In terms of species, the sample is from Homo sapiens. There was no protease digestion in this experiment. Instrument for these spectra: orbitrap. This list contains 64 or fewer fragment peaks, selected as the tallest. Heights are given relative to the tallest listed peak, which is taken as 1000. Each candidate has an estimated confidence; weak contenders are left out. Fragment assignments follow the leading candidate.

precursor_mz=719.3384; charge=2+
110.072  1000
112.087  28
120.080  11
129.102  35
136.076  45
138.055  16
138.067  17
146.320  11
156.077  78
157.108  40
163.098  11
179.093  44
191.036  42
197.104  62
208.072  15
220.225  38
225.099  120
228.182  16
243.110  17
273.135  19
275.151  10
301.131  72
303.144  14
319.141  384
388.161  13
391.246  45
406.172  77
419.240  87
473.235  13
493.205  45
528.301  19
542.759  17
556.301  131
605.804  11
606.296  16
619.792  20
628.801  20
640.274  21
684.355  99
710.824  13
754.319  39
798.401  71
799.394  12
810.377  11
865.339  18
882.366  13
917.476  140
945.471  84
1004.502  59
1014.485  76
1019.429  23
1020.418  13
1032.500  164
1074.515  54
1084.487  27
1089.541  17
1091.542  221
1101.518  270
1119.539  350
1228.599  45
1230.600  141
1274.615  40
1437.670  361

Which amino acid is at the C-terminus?
Tyrosine, Y.

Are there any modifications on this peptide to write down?
No modification to report.

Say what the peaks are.
110.072	H immonium
319.141	y2
1437.670	precursor
1119.539	b9
1101.518	b9-H2O
1091.542	a9
1032.500	b8
917.476	a7
556.301	b4
225.099	internal SH
684.355	b5
419.240	b3
945.471	b7
406.172	y3
1014.485	b8-H2O
301.131	y2-H2O
798.401	b6
197.104	internal SH-CO
1004.502	a8
391.246	a3
493.205	y4
136.076	Y immonium
754.319	y6
112.087	R-NH3 immonium
1019.429	y8
640.274	y5
619.792	b10-H2O(2+)
628.801	b10(2+)
528.301	a4
865.339	y7-NH3
243.110	internal QN
303.144	b2-NH3
710.824	precursor-NH3(2+)
473.235	b7(2+)
388.161	y3-H2O
882.366	y7
120.080	F immonium

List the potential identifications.
- RYVHQNFSSHY | 0.99

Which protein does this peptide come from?
Ras-related protein Rab-38 (RAB38, P57729), residues 28 to 38.

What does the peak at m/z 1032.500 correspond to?
At m/z 1032.500 the ion is b8, which denotes the first 8 residues (RYVHQNFS), charge 1+.

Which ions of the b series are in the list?
b3, b4, b5, b6, b7, b8, b9 and b10.

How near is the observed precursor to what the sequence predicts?
The calculated m/z comes out at 719.3365, for an error of +2.6 ppm.